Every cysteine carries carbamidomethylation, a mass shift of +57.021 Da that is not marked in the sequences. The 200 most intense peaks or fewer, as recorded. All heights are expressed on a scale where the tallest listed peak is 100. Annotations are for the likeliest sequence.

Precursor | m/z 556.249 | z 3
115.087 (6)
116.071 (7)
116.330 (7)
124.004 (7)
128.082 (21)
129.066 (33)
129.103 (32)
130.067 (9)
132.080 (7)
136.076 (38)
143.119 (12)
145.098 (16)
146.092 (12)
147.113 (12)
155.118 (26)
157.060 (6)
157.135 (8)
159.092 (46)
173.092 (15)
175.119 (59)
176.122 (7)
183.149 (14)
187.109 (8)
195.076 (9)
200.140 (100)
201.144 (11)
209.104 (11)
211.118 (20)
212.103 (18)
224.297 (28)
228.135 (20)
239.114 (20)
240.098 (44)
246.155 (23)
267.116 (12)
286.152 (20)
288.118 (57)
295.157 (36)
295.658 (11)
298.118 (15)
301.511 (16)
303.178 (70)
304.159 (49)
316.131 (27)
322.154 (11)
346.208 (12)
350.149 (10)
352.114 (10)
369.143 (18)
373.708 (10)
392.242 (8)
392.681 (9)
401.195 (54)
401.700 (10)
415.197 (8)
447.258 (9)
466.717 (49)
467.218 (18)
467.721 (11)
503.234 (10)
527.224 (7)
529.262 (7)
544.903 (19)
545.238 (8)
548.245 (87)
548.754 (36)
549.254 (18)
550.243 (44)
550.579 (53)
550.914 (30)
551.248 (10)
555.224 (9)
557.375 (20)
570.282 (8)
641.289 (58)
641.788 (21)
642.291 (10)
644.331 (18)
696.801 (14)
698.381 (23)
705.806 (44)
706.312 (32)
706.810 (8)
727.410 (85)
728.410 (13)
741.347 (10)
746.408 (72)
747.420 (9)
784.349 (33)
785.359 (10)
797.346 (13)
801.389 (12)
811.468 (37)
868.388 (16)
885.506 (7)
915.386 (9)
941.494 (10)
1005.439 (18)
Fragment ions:
ion	m/z
y1	175.119
y2	304.159
y4++	295.157
y6	801.389
y6++	401.195
y7++	466.717
y8++	548.245
y9++	641.289
y10++	705.806
y2-H2O	286.152
y3-H2O	415.197
y6-NH3	784.349
y6-NH3++	392.681
y7-NH3	915.386
y10-H2O++	696.801
b2-H2O	239.114
b2-NH3	240.098
b3-NH3	369.143
p-H2O+++	550.243
p-NH3+++	550.579
internal-EW-H2O	298.118
internal-EW	316.131
internal-WY-CO	322.154
internal-WY	350.149
imm Y	136.076
imm W	159.092
y1 13C	176.122
y4++ 13C	295.658
y6++ 13C	401.700
y7++ 13C	467.218
y7++ 13C2	467.721
p-NH3+++ 13C	550.914
p-NH3+++ 13C2	551.248
y9++ 13C	641.788
y9++ 13C2	642.291
y10++ 13C	706.312
y10++ 13C2	706.810
y6-NH3 13C	785.359
Assignment: QQEWYMPDREER (high, 99%)
PTMs: none
Calculated mass: 1665.7206 Da
Matched intensity: 47%
Order not shown by the fragments: P7-D8, R9-E10

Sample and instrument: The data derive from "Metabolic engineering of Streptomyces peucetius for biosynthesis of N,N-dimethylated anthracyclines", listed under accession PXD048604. The material is from Streptomyces peucetius subsp. caesius. The enzyme used for digestion was trypsin. For these measurements the instrument was Q Exactive HF and fragmentation was done by HCD.